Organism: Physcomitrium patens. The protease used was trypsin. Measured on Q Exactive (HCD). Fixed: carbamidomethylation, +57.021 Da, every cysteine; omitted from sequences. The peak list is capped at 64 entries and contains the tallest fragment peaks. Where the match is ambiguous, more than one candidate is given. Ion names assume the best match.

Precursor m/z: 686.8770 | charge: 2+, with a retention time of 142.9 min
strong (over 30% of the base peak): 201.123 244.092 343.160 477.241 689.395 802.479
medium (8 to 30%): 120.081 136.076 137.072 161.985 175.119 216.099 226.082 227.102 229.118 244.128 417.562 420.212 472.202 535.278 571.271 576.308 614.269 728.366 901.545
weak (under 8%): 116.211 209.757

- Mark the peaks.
  y1 175.119
a2 201.123
NE-CO internal 216.099
NE-H2O internal 226.082
b2 229.118
NE internal 244.092
b3 343.160
b4 472.202
y5 477.241
b5 571.271
y6 576.308
y7 689.395
y8 802.479
y9 901.545

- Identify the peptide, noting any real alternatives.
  {"DLNEVILVGGSTR": 0.99}

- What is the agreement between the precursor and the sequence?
  The calculated m/z comes out at 686.8752, for an error of +2.7 ppm.